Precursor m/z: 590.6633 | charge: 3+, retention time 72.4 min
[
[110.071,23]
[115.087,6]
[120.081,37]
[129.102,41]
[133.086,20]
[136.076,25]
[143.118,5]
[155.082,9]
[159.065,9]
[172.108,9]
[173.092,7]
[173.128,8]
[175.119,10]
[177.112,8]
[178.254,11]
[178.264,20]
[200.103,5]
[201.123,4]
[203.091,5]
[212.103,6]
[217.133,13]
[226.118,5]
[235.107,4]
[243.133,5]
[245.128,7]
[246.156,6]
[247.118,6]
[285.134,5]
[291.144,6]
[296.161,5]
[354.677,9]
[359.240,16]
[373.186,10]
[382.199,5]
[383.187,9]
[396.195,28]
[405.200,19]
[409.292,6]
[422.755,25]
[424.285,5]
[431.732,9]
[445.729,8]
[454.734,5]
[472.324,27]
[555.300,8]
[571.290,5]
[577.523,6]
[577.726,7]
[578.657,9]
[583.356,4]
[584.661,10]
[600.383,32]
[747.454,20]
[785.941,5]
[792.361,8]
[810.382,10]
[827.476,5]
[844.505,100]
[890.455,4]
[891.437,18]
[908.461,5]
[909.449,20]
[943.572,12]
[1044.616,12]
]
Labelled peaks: 175.119 -> y1 +R, 246.156 -> y2 +A, 359.240 -> y3 +L, 472.324 -> y4 +L, 600.383 -> y5 +Q, 747.454 -> y6 +F, 844.505 -> y7 +P, 422.755 -> y7^2+, 943.572 -> y8 +V, 1044.616 -> y9 +T, 785.941 -> y13^2+, 200.103 -> b2 +QA, 583.356 -> y5-17, 827.476 -> y7-17, 296.161 -> b3-17, 571.290 -> b5-18, 354.677 -> b6-18^2+, 810.382 -> b7-17, 405.200 -> b7-18^2+, 908.461 -> b8-18, 909.449 -> b8-17, 454.734 -> b8-18^2+, 172.108 -> a2, 584.661 -> precursor-18^3+, 173.128 -> internal TV-28, 201.123 -> internal TV, 217.133 -> internal PF-28, 243.133 -> internal LE, 245.128 -> internal PF, 285.134 -> internal FH, 373.186 -> internal PFQ, 110.071 -> immonium H, 120.081 -> immonium F
First choice: QALEFHTVPFQLLAR
Certainty: 99%
Modified residues: none
Formula: C83H128N22O21
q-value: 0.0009
Species: Homo sapiens
Measured neutral mass: 1768.968 Da
Order taken from the database: Q1-A2, L3-H6

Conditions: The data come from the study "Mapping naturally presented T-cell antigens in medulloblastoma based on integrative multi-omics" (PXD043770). The sample material stems from Homo sapiens. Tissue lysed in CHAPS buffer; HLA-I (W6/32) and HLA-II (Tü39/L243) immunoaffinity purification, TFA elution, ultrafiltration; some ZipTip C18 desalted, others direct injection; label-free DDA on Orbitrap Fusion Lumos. Conditions of this sample: material: brain tumor tissue; clinical group: medulloblastoma; extract: HLA class II immunoprecipitation (Tü39 and L243). No digest: the peptides were measured without adding a protease. For these measurements the instrument was Orbitrap Fusion Lumos and fragmentation was done by HCD.